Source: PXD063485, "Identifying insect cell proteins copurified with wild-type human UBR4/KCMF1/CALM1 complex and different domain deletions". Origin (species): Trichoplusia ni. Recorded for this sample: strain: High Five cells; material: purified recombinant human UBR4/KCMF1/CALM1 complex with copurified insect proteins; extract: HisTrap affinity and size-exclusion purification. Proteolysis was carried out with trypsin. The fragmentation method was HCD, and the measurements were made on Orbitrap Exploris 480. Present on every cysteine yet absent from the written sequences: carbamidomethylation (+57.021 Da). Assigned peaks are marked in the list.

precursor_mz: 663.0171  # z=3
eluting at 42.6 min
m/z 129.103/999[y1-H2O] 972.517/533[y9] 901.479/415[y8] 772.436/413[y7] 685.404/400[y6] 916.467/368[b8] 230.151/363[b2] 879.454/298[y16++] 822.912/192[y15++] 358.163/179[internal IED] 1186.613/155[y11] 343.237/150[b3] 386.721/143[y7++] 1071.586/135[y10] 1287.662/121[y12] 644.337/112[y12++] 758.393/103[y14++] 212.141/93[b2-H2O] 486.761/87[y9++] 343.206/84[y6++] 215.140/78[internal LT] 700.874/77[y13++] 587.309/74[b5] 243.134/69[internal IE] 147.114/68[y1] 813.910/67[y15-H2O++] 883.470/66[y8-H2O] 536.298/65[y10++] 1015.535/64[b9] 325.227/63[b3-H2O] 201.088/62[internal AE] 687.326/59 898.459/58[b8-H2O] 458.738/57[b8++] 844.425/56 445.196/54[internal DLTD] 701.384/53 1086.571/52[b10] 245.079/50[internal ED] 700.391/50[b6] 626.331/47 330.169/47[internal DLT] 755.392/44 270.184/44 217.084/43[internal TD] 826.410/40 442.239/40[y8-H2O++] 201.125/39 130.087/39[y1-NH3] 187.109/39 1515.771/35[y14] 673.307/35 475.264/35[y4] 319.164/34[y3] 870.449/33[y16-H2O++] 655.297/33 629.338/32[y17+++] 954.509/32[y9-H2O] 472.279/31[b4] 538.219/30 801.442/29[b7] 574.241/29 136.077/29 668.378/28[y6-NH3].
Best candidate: TKIEDLTDVAESPLRGDK
Match confidence: 99%
Other candidates: n/a
PTMs: none
Elemental formula: C84H143N23O32
Precursor error: +1.3 ppm
Bonds covered: 15 of 17
Measured neutral mass: 1986.029 Da
Order taken from the database: P13-L14, G16-D17